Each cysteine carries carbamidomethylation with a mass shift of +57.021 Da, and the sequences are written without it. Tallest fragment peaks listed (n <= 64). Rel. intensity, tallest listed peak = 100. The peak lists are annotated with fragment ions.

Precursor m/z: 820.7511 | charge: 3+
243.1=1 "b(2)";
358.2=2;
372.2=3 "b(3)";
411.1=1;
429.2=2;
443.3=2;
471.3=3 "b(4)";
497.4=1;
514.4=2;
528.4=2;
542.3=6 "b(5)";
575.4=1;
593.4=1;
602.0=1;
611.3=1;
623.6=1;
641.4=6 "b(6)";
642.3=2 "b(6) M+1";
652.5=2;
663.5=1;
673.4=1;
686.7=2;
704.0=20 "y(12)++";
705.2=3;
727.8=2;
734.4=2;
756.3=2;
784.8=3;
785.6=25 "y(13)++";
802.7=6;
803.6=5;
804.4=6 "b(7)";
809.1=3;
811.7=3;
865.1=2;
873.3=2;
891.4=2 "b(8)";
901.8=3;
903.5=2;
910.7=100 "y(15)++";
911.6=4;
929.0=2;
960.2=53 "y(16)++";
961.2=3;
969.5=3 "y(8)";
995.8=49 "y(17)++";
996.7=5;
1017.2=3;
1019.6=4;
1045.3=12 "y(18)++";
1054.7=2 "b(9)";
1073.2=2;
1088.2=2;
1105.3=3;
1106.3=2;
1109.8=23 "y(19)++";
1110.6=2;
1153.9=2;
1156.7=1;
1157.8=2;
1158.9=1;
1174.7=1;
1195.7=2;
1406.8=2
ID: IEEVAVYSYPQLVEQHEITGR, 99%
PTMs: none | Molecular formula: C110H170N28O36 | Theoretical neutral mass: 2459.2333 Da | Precursor error: -0.7 ppm | Explained intensity: 75% | Cleavages seen: 9 of 20 | Organism: Staphylococcus aureus | Neutral mass: 2459.231 Da | Order not fixed by the main ion series: I1-E2, P10-V13, E14-R21

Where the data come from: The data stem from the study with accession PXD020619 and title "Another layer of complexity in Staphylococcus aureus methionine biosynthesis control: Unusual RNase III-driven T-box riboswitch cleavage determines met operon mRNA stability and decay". Biological source: Staphylococcus aureus subsp. aureus str. Newman. The peptides come from proteins digested with trypsin. Fragment masses are of low resolution, good to about 0.5 m/z.